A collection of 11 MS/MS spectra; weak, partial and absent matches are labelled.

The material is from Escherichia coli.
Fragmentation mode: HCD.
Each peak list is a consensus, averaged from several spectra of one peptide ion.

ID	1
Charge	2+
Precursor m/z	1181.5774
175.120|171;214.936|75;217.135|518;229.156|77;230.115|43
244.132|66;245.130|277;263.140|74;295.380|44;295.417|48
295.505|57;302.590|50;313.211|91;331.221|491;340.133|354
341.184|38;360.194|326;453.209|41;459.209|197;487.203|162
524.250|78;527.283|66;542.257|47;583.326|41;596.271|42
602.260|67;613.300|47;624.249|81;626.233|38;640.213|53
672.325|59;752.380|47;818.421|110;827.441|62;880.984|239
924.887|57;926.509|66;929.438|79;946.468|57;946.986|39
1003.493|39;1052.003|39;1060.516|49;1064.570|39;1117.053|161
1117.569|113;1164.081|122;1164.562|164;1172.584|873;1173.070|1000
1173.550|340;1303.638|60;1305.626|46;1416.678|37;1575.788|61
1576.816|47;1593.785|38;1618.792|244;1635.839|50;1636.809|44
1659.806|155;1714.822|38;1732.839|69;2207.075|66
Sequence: ELNNAANPAFNLFWAGWDRR
Reliability: 0.90
Molecular formula: C108H152N32O29
Cleavages seen: 9 of 19
Order not fixed by the main ion series: N4-A5, P8-F13, W14-D18
Fragment ions: 175.120 -> y(1) | 313.211 -> y(2)-H2O | 331.221 -> y(2) | 453.209 -> b(4)-H2O | 524.250 -> b(5)-H2O | 542.257 -> b(5) | 596.271 -> b(6)-NH3 | 613.300 -> b(6) | 672.325 -> y(5)-NH3 | 818.421 -> y(13)^2+ | 929.438 -> y(7)-NH3 | 946.468 -> y(7) | 1003.493 -> y(17)^2+ | 1052.003 -> y(18)-NH3^2+ | 1060.516 -> y(18)^2+ | 1117.053 -> y(19)^2+ | 1117.569 -> y(19)^2+ 13C | 1172.584 -> precursor-H2O^2+ | 1173.070 -> precursor-NH3^2+ | 1303.638 -> y(10)-NH3 | 1416.678 -> b(13) | 1618.792 -> y(13)-NH3 | 1635.839 -> y(13) | 1732.839 -> y(14)-NH3

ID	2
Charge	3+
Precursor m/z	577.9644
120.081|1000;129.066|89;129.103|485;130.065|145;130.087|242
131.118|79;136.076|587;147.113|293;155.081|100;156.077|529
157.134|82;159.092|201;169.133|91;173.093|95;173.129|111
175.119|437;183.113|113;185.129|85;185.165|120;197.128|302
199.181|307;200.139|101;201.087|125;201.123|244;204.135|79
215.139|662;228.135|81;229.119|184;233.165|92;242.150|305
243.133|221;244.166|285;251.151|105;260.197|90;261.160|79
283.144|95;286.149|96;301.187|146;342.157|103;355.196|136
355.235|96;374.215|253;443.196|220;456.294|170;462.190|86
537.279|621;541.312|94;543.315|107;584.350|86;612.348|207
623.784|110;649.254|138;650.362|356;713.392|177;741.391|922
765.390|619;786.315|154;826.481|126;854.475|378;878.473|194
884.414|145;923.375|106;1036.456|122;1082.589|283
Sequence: ELIIQVIHHFC(+57.02)WH
Reliability: 0.99
Molecular formula: C82H118N22O18S
Cleavages seen: 7 of 12
Order not fixed by the main ion series: E1-L2, I3-V6, F10-C11
Fragment ions: 120.081 -> immonium F | 156.077 -> y(1) | 159.092 -> immonium W | 215.139 -> a(2) | 243.133 -> b(2) | 342.157 -> y(2) | 355.235 -> internal IIQ | 462.190 -> y(6)^2+ | 623.784 -> y(9)-NH3^2+ | 649.254 -> y(4) | 786.315 -> y(5) | 923.375 -> y(6) | 1036.456 -> y(7)

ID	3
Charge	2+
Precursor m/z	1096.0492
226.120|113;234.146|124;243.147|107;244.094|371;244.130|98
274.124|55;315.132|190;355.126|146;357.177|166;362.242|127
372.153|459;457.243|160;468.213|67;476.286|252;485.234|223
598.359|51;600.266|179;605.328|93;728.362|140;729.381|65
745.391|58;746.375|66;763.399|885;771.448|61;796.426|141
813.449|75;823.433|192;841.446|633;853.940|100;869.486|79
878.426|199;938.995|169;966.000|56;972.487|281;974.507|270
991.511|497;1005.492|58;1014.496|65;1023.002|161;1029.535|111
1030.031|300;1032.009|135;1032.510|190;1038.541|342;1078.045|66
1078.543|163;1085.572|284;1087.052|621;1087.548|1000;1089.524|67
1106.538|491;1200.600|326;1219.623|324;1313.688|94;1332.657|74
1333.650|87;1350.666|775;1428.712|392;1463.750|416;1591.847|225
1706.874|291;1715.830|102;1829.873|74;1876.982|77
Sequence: DQAGIDKIMIDLDGTENKSK
Reliability: 0.99
Molecular formula: C91H155N25O35S
Cleavages seen: 18 of 19
From protein: Enolase (eno, P0A6P9)
Order not fixed by the main ion series: G14-T15
Fragment ions: 234.146 -> y(2) | 243.147 -> internal NK | 244.094 -> b(2) | 244.130 -> internal DK | 315.132 -> b(3) | 355.126 -> b(4)-NH3 | 357.177 -> internal AGID | 362.242 -> y(3) | 372.153 -> b(4) | 457.243 -> a(5) | 468.213 -> b(5)-NH3 | 476.286 -> y(4) | 485.234 -> b(5) | 600.266 -> b(6) | 605.328 -> y(5) | 728.362 -> b(7) | 745.391 -> y(7)-H2O | 746.375 -> y(7)-NH3 | 763.399 -> y(7) | 796.426 -> y(14)^2+ | 813.449 -> a(8) | 823.433 -> b(8)-H2O | 841.446 -> b(8) | 853.940 -> y(15)^2+ | 878.426 -> y(8) | 938.995 -> y(17)^2+ | 966.000 -> y(18)-NH3^2+ | 972.487 -> b(9) | 974.507 -> y(18)^2+ | 991.511 -> y(9) | 1014.496 -> b(19)-NH3^2+ | 1023.002 -> b(19)^2+ | 1029.535 -> y(19)-H2O^2+ | 1030.031 -> y(19)-NH3^2+ | 1038.541 -> y(19)^2+ | 1085.572 -> b(10) | 1087.052 -> precursor-H2O^2+ | 1087.548 -> precursor-NH3^2+ | 1106.538 -> y(10) | 1200.600 -> b(11) | 1219.623 -> y(11) | 1313.688 -> b(12) | 1332.657 -> y(12)-H2O | 1333.650 -> y(12)-NH3 | 1350.666 -> y(12) | 1428.712 -> b(13) | 1463.750 -> y(13) | 1591.847 -> y(14) | 1706.874 -> y(15) | 1715.830 -> b(16) | 1829.873 -> b(17) | 1876.982 -> y(17)

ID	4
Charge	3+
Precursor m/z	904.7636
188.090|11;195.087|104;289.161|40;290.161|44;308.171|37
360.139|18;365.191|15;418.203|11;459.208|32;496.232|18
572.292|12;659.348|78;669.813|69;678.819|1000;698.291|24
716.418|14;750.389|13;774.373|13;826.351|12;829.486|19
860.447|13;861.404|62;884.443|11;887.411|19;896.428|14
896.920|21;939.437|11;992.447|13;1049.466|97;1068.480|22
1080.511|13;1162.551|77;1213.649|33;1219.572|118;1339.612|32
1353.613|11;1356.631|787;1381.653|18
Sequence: E(-18.01)MM(+15.99)LEANRIGGRHGLGMSDQIENR
Reliability: 0.50
Other candidates: E(-18.01)M(+15.99)MLEANRIGGRHGLGMSDQIENR (prob. 0.40)
From protein: Argininosuccinate synthase (argG, P0A6E4)
Fragment ions for the leading candidate: 195.087 -> internal HG | 289.161 -> y(2) | 308.171 -> internal HGL | 365.191 -> internal HGLG | 418.203 -> y(3) | 659.348 -> y(5) | 774.373 -> y(6) | 861.404 -> y(7) | 992.447 -> y(8) | 1049.466 -> y(9) | 1162.551 -> y(10) | 1219.572 -> y(11) | 1339.612 -> b(12)-NH3 | 1356.631 -> precursor^2+

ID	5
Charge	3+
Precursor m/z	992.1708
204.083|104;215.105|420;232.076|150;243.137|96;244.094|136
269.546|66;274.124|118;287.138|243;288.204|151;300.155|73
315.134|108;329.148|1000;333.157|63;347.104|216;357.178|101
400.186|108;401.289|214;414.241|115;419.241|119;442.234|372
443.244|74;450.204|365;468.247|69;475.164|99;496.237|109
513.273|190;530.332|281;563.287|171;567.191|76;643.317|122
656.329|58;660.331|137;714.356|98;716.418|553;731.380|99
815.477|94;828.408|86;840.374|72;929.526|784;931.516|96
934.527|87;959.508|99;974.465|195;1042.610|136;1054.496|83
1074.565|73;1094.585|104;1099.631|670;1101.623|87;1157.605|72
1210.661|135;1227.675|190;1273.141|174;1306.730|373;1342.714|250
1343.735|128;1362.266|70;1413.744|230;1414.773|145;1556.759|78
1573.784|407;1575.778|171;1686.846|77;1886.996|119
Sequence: DVNIAFAN(+0.98)ELSLIC(+57.02)ADQGINVWELIR
Reliability: 0.99
Molecular formula: C132H208N34O42S
Cleavages seen: 20 of 25
From protein: UDP-N-acetyl-D-mannosamine dehydrogenase (wecC, P27829)
Order not fixed by the main ion series: D1-V2, N8-L10, S11-L12, I25-R26
Fragment ions: 204.083 -> internal C(+57.02)A-CO | 215.105 -> b(2) | 232.076 -> internal C(+57.02)A | 243.137 -> internal EL | 244.094 -> internal DQ | 274.124 -> internal IC(+57.02) | 288.204 -> y(2) | 315.134 -> internal ADQ | 329.148 -> b(3) | 347.104 -> internal C(+57.02)AD | 401.289 -> y(3) | 414.241 -> a(4) | 442.234 -> b(4) | 443.244 -> b(4) 13C | 475.164 -> internal C(+57.02)ADQ | 496.237 -> b(5)-NH3 | 513.273 -> b(5) | 530.332 -> y(4) | 643.317 -> b(6)-NH3 | 660.331 -> b(6) | 714.356 -> b(7)-NH3 | 716.418 -> y(5) | 731.380 -> b(7) | 815.477 -> y(6) | 828.408 -> b(8)-H2O | 929.526 -> y(7) | 1042.610 -> y(8) | 1099.631 -> y(9) | 1210.661 -> y(10)-NH3 | 1227.675 -> y(10) | 1342.714 -> y(11) | 1343.735 -> y(11) 13C | 1413.744 -> y(12) | 1556.759 -> y(13)-NH3 | 1573.784 -> y(13) | 1686.846 -> y(14) | 1886.996 -> y(16)

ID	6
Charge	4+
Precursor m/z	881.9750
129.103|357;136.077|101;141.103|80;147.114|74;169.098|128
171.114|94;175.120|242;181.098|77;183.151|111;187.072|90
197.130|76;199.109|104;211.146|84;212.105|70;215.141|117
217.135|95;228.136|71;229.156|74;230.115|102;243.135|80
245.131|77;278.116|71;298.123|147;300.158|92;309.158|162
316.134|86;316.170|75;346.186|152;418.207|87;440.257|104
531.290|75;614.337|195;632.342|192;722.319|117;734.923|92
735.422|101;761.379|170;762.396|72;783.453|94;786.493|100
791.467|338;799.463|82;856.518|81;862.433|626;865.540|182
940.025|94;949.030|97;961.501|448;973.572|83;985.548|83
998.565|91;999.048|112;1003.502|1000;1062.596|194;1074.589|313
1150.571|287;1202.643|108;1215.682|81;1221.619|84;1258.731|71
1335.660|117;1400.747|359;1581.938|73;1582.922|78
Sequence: DRKVDIKPFAIQGLPMSVQ(+0.98)PTQLVTETLNER
Reliability: 0.80
Other candidates: DRKVDIKPFAIQGLPMSVQPTQ(+0.98)LVTETLNER (prob. 0.20)
From protein: Chromosome partition protein MukB (mukB, P22523)
Fragment ions for the leading candidate: 175.120 -> y(1) | 298.123 -> internal PMS-H2O | 316.134 -> internal PMS | 316.170 -> internal PFA | 418.207 -> y(3) | 440.257 -> internal PTQL | 531.290 -> y(4) | 614.337 -> b(5) | 632.342 -> y(5) | 734.923 -> b(13)^2+ | 735.422 -> b(13)^2+ 13C | 761.379 -> y(6) | 791.467 -> b(14)^2+ | 862.433 -> y(7) | 940.025 -> b(17)-H2O^2+ | 949.030 -> b(17)^2+ | 961.501 -> y(8) | 998.565 -> b(18)^2+ | 1074.589 -> y(9) | 1202.643 -> y(10) | 1400.747 -> y(12) | 1581.938 -> b(14) | 1582.922 -> b(14) 13C

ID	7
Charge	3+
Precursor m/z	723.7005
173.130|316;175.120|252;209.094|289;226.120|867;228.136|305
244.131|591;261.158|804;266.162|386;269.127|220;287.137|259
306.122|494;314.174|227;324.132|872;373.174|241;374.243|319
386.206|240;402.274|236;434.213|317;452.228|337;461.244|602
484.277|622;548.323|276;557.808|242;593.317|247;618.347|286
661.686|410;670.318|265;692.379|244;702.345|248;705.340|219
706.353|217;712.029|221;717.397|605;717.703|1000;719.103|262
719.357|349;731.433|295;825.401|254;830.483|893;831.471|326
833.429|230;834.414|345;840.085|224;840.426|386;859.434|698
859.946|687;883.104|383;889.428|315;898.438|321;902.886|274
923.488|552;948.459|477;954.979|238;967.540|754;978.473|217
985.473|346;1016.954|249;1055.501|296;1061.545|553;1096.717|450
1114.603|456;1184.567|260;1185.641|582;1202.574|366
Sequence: EGHKGSMASVAFHLNTQLNK
Reliability: 0.99
Molecular formula: C93H149N29O29S
Cleavages seen: 11 of 19
Order not fixed by the main ion series: E1-G2, G5-V10, N15-T16, N19-K20
Fragment ions: 228.136 -> internal LN | 244.131 -> y(2)-NH3 | 261.158 -> y(2) | 266.162 -> internal HK | 306.122 -> b(3)-H2O | 324.132 -> b(3) | 374.243 -> y(3) | 434.213 -> b(4)-H2O | 452.228 -> b(4) | 484.277 -> y(8)^2+ | 557.808 -> y(9)^2+ | 593.317 -> y(10)^2+ | 661.686 -> y(18)^3+ | 670.318 -> b(13)^2+ | 717.397 -> y(6) | 717.703 -> precursor-H2O^3+ | 825.401 -> b(16)-H2O^2+ | 830.483 -> y(7) | 834.414 -> b(16)^2+ | 859.434 -> y(16)^2+ | 859.946 -> y(16)^2+ 13C | 889.428 -> b(17)-H2O^2+ | 898.438 -> b(17)^2+ | 923.488 -> y(17)^2+ | 954.979 -> b(18)^2+ | 967.540 -> y(8) | 1055.501 -> b(11) | 1114.603 -> y(9) | 1184.567 -> b(12)-H2O | 1185.641 -> y(10) | 1202.574 -> b(12)

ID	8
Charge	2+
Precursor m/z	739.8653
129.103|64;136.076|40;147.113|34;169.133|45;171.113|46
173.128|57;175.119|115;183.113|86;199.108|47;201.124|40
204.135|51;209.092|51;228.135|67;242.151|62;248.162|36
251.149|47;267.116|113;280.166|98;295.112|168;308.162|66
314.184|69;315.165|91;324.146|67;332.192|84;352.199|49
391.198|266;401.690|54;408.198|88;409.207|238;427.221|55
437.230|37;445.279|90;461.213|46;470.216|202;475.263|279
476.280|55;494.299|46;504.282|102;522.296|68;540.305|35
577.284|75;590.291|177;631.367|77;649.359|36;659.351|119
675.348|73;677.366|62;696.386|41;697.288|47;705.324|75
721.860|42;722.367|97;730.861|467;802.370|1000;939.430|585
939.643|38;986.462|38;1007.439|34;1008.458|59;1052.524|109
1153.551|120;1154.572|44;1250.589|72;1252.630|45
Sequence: EPVTIHPDDAQTR
Reliability: 0.99
Molecular formula: C62H99N19O23
Cleavages seen: 10 of 12
Order not fixed by the main ion series: A10-T12
Fragment ions: 173.128 -> internal VT-CO | 175.119 -> y(1) | 183.113 -> internal VT-H2O | 199.108 -> a(2) | 201.124 -> internal VT | 209.092 -> b(2)-H2O | 251.149 -> internal IH | 308.162 -> b(3)-H2O | 352.199 -> internal TIH | 401.690 -> y(7)^2+ | 409.207 -> b(4)-H2O | 427.221 -> b(4) | 461.213 -> y(8)-H2O^2+ | 470.216 -> y(8)^2+ | 475.263 -> y(4) | 522.296 -> b(5)-H2O | 540.305 -> b(5) | 577.284 -> y(10)^2+ | 590.291 -> y(5) | 649.359 -> a(6) | 659.351 -> b(6)-H2O | 675.348 -> y(12)^2+ | 677.366 -> b(6) | 705.324 -> y(6) | 730.861 -> precursor-H2O^2+ | 802.370 -> y(7) | 939.430 -> y(8) | 986.462 -> b(9)-H2O | 1052.524 -> y(9) | 1153.551 -> y(10) | 1154.572 -> y(10) 13C | 1252.630 -> y(11)

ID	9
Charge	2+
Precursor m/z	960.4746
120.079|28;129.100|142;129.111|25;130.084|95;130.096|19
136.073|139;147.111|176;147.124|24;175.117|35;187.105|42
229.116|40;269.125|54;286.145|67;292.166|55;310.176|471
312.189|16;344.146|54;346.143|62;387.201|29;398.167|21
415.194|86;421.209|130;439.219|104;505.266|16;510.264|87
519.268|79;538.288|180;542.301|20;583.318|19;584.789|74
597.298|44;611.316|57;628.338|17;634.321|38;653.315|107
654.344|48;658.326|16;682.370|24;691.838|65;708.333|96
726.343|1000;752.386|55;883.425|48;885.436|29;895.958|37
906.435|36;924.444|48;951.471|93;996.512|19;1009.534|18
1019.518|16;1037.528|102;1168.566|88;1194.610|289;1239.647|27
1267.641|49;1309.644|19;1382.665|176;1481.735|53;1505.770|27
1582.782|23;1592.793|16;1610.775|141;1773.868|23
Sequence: EREPVDPTLMVDVEYK
Reliability: 0.99
Molecular formula: C84H134N20O29S
Cleavages seen: 12 of 15
Order not fixed by the main ion series: R2-E3, P4-V5, P7-T8
Fragment ions: 129.100 -> y(1)-H2O | 129.111 -> immonium R | 130.084 -> y(1)-NH3 | 136.073 -> immonium Y | 147.111 -> y(1) | 229.116 -> internal VE | 269.125 -> b(2)-NH3 | 292.166 -> y(2)-H2O | 310.176 -> y(2) | 312.189 -> internal PTL | 344.146 -> internal DVE | 346.143 -> internal MVD | 387.201 -> a(3) | 398.167 -> b(3)-NH3 | 415.194 -> b(3) | 421.209 -> y(3)-H2O | 439.219 -> y(3) | 510.264 -> b(9)-H2O^2+ | 519.268 -> b(9)^2+ | 538.288 -> y(4) | 542.301 -> internal PTLMV | 583.318 -> a(5) | 584.789 -> b(10)^2+ | 611.316 -> b(5) | 634.321 -> b(11)^2+ | 653.315 -> y(5) | 691.838 -> b(12)^2+ | 708.333 -> b(6)-H2O | 726.343 -> b(6) | 752.386 -> y(6) | 883.425 -> y(7) | 895.958 -> y(15)^2+ | 906.435 -> b(8)-H2O | 924.444 -> b(8) | 951.471 -> precursor-H2O^2+ | 996.512 -> y(8) | 1009.534 -> a(9) | 1019.518 -> b(9)-H2O | 1037.528 -> b(9) | 1168.566 -> b(10) | 1194.610 -> y(10) | 1239.647 -> a(11) | 1267.641 -> b(11) | 1309.644 -> y(11) | 1382.665 -> b(12) | 1481.735 -> b(13) | 1505.770 -> y(13) | 1582.782 -> a(14) | 1610.775 -> b(14)

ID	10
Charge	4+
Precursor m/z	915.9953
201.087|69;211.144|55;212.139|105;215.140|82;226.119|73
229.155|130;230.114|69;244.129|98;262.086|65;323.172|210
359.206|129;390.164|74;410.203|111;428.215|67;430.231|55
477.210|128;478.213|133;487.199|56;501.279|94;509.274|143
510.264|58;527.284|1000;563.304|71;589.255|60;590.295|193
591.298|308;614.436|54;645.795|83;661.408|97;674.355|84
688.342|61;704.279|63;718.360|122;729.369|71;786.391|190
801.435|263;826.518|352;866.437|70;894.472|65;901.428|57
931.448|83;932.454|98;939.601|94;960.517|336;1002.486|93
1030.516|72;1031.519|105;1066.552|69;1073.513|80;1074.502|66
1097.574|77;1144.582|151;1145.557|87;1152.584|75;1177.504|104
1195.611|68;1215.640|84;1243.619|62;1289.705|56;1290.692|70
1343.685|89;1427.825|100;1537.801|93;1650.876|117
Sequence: EAVNLIQSLDPRPGQSIQTGEPEYVIPDVLVRK
Reliability: 0.60
Other candidates: other (prob. 0.40)
Fragment ions: 201.087 -> b(2) | 390.164 -> internal PEY | 430.231 -> internal SIQT | 509.274 -> b(5)-H2O | 527.284 -> b(5) | 614.436 -> y(5) | 826.518 -> y(7) | 939.601 -> y(8) | 1066.552 -> b(10)-NH3 | 1289.705 -> y(23)^2+ | 1427.825 -> y(12)

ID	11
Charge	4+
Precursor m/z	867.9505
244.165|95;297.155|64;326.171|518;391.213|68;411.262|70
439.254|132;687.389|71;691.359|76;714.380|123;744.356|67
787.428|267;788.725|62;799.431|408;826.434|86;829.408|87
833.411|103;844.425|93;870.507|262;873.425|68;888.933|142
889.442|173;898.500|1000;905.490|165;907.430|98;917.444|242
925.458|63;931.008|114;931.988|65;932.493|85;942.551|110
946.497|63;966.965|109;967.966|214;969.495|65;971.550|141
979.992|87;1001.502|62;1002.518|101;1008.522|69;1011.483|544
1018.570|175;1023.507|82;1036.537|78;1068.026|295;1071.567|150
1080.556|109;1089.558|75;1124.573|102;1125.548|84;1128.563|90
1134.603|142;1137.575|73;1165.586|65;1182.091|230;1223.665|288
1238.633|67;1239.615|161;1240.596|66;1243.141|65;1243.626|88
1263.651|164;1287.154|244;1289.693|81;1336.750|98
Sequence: ELREPIAEC(+57.02)HM(+15.99)LLPQAYLGNVITLC(+57.02)VEKR
Reliability: 0.60
Other candidates: other (prob. 0.40)
Fragment ions: 691.359 -> y(5) | 787.428 -> y(6)-NH3 | 844.425 -> y(21)^3+ | 905.490 -> y(7) | 917.444 -> b(15)^2+ | 931.008 -> y(16)^2+ | 1018.570 -> y(8)